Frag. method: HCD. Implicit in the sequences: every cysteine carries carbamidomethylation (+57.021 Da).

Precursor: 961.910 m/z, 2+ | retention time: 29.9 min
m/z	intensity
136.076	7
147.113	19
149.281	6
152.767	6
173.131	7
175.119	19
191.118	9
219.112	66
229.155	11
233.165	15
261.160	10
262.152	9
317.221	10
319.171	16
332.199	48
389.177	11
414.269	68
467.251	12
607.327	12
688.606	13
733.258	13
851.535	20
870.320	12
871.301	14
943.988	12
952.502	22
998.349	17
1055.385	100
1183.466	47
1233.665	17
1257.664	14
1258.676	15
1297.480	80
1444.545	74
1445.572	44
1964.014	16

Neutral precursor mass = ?
It is 1921.805 Da, since (m/z − 1.00728) × 2 gives that value.

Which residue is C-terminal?
Arginine (R).

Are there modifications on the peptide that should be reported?
No, nothing to report.

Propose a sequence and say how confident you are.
{"FALFFNQGQCCCAGSR": "99%"}

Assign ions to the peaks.
y9	1055.385
y11	1297.480
y12	1444.545
b2	219.112
b3	332.199
y1	175.119
y8	998.349
y3	319.171
int LF-CO	233.165
int LF	261.160
a2	191.118
y2	262.152

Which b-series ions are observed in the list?
b2 and b3.

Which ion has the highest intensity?
m/z 1055.385, ion y9, the last 9 residues (GQCCCAGSR), charge 1+.

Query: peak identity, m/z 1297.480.
The ion y11 gives the peak at m/z 1297.480; it corresponds to the last 11 residues (NQGQCCCAGSR), charge 1+.

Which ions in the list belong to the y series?
y1, y2, y3, y8, y9, y11 and y12.